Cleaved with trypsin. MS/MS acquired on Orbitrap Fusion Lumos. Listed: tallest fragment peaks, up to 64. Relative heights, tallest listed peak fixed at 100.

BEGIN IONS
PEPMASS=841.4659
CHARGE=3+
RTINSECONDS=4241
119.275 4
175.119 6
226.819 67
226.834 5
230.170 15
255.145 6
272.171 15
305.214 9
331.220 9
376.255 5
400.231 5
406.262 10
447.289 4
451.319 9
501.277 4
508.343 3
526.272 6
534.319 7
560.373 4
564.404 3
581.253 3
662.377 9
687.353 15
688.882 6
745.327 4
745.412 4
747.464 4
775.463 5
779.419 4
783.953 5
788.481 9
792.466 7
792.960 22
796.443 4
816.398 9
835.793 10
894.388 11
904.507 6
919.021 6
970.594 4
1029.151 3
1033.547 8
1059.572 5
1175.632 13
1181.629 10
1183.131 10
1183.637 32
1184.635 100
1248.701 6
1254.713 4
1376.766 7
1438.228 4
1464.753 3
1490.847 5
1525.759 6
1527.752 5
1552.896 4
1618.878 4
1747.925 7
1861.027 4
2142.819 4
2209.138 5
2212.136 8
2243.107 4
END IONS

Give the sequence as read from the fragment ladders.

Given a precursor m/z of 841.4659 and a charge of 3+, the neutral mass equals 2521.376 Da.

y-ion series, C-terminus onward, starting at 19.018 (water plus a proton):
y1 175.119: +156.101 = R
y2 272.171: +97.052 = P
y3 400.231: +128.060 = Q
y4 501.277: +101.046 = T
y5 687.353: +186.076 = W
y6 816.398: +129.045 = E
y7 1248.701: +432.303 = K(+304.21)
y8 1376.766: +128.065 = Q
y10 1618.878: +242.112 = possibly E + L/I, or N + Q
y11 1747.925: +129.047 = E
Remainder from the last y ion to MH+: 774.46 = a gap, left open

For the b series, read from the N-terminus and start from a proton (1.007):
b1 406.262: +405.255 = T with the terminal +304.21
b2 534.319: +128.057 = Q
b3 662.377: +128.058 = Q
b4 775.463: +113.086 = L/I
b5 904.507: +129.044 = E
b6 1033.547: +129.040 = E

The complement of y 1376.766 lies 113.08 from b 1033.547: L/I

Peptide matched to the spectrum: (tmtpro)-TQQIEELQK(tmtpro)EWTQPR, computed mass 2521.379 Da. The mass differences alone cannot distinguish L from I.

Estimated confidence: near certain
Peak annotations: 272.171 (y2), 687.353 (y5), 835.793 (precursor-NH3+++), 406.262 (b1), 305.214 (cleaved tag), 816.398 (y6), 662.377 (b3), 1033.547 (b6), 1747.925 (y11), 534.319 (b2), 1376.766 (y8), 255.145 (y2-NH3), 175.119 (y1), 688.882 (y8++), 1248.701 (y7), 904.507 (b5), 400.231 (y3), 775.463 (b4), 501.277 (y4), 747.464 (a4), 1618.878 (y10)